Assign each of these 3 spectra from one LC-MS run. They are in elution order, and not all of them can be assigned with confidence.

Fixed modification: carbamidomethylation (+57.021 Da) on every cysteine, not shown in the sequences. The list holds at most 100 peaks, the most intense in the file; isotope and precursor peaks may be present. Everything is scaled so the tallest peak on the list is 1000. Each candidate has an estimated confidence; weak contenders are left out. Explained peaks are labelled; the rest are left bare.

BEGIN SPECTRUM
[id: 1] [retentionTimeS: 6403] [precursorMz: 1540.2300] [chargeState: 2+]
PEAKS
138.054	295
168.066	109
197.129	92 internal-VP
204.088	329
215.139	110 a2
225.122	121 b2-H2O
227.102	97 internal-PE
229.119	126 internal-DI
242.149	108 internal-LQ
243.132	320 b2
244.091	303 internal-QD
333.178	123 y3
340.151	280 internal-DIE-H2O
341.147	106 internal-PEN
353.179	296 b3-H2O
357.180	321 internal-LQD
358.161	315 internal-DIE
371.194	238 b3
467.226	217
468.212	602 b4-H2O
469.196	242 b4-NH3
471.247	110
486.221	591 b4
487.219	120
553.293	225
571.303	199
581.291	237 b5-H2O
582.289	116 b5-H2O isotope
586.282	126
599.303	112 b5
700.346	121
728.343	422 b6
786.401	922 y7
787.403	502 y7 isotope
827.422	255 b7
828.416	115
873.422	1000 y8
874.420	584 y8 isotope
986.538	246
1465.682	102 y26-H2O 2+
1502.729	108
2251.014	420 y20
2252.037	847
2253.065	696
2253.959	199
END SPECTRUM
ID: ELQDIEVPESYSGELECIISPENIEGK as its M+2 isotope (probable)
Intensity explained: 69%
Protein match: Titin (Ttn, A0A8I5ZUN3)
Residues: 1783-1809
Order not shown by the fragments: E1-L2, P8-I19, P21-I24, E25-K27

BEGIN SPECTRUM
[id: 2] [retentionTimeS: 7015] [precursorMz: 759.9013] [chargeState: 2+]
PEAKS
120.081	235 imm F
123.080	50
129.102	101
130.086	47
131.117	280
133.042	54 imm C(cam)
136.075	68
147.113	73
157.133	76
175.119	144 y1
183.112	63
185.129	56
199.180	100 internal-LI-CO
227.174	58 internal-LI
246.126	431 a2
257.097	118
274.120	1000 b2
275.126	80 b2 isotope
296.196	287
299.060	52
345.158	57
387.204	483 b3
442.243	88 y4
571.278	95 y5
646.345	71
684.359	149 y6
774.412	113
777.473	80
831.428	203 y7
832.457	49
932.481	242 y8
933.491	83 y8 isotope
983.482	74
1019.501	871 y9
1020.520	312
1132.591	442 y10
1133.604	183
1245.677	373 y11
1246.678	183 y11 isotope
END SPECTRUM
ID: LCLISTFLED[Dehydrated]GIR (probable)
Error: -2.1 ppm
Intensity explained: 71%
Protein match: Surfeit locus protein 1 (Surf4, A0A8L2UMZ7)
Residues: 34-46
Order not shown by the fragments: L1-C2, D10-I12

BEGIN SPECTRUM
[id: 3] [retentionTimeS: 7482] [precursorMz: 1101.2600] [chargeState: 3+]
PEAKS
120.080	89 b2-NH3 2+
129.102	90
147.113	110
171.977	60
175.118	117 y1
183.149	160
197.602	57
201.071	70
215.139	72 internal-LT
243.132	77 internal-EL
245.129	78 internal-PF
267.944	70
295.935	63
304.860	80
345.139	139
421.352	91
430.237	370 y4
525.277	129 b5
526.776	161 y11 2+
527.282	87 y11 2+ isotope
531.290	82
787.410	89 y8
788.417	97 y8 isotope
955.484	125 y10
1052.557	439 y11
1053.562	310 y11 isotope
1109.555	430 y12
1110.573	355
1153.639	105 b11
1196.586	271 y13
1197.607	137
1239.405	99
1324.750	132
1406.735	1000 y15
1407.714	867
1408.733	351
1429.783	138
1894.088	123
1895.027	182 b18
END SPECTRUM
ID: VRGPDASPFLLGLLTN[Deamidated]ELPLSGPPAGATQPSAR as its M+1 isotope (favoured); else VRGPDASPFLLGLLTNELPLSGPPAGATQPSAR as its M+2 isotope (outside chance)
The 1 Da shift has two readings: isotope or deamidation.
Protein match: Iron-sulfur cluster assembly factor IBA57, mitochondrial (Iba57, D4ADG2)
Residues: 61-93

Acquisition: Organism(s): Rattus norvegicus. The peptides come from proteins digested with trypsin. The measurements were made on Q Exactive.